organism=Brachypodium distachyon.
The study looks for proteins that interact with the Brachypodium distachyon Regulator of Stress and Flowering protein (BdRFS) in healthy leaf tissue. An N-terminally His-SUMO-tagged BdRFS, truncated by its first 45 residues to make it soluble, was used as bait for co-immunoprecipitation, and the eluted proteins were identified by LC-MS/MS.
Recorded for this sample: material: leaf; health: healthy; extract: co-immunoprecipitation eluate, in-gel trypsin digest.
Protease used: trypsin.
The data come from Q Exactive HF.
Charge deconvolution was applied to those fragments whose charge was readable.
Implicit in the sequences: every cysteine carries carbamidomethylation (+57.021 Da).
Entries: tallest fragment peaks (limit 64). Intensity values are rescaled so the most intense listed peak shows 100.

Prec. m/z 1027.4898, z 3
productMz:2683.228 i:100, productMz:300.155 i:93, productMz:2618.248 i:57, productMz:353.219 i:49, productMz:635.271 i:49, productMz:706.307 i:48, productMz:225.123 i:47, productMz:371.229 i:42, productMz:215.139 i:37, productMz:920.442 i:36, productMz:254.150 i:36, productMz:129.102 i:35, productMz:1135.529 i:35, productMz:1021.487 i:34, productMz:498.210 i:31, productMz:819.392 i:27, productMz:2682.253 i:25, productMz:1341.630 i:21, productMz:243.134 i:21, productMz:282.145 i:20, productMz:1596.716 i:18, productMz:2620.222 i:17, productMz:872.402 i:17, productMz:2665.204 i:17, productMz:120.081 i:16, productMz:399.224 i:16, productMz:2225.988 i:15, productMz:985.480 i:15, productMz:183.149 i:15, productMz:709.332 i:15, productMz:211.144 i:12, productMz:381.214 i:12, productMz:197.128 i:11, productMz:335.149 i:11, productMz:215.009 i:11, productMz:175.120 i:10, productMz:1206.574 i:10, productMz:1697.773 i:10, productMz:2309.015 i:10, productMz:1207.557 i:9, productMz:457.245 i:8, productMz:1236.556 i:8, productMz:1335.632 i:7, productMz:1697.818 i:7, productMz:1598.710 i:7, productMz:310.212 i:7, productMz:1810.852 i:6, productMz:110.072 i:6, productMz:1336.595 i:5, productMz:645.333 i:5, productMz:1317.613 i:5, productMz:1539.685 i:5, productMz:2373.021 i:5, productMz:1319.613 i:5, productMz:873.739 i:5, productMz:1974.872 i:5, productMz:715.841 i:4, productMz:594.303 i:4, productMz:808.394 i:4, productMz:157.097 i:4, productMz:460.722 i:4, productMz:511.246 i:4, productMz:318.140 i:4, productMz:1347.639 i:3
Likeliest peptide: ELGVPIVM[Oxidation]HDYLTGGFT[Formyl]ANTTLAHYCR
Estimated confidence: probable, 85%
Alternative assignments: something unlisted, unlikely, 15%
Modifications: oxidation on M8 and formylation on T17
Molecular formula: C136H206N36O42S2
Precursor error: -1.8 ppm
Bonds covered: 20 of 26
Neutral mass: 3079.448 Da
Annotation: immonium H at 110.072 | immonium F at 120.081 | int GV-CO at 129.102 | int GV at 157.097 | y1 at 175.120 | int PI-CO at 183.149 | int VP at 197.128 | int PI at 211.144 | a2 at 215.139 | b2-H2O at 225.123 | b2 at 243.134 | int GVP at 254.150 | b3-H2O at 282.145 | b3 at 300.155 | int VPI at 310.212 | y4 2+ at 318.140 | y2 at 335.149 | a4 at 371.229 | b4-H2O at 381.214 | b4 at 399.224 | int PIVM[Oxidation] at 457.245 | y7 2+ at 460.722 | y3 at 498.210 | y8 2+ at 511.246 | int PIVM[Oxidation]H at 594.303 | y4 at 635.271 | y5 at 706.307 | int PIVM[Oxidation]HD at 709.332 | y6 at 819.392 | y7 at 920.442 | y8 at 1021.487 | y9 at 1135.529 | y10 at 1206.574 | y21 2+ at 1236.556 | y11-H2O at 1317.613 | y23 2+ at 1341.630 | y13 at 1539.685 | y14 at 1596.716 | y15 at 1697.773 | y16 at 1810.852 | y19 at 2225.988 | y20 at 2373.021 | y23-CH4SO at 2618.248 | y23-NH3 at 2665.204 | y23 at 2682.253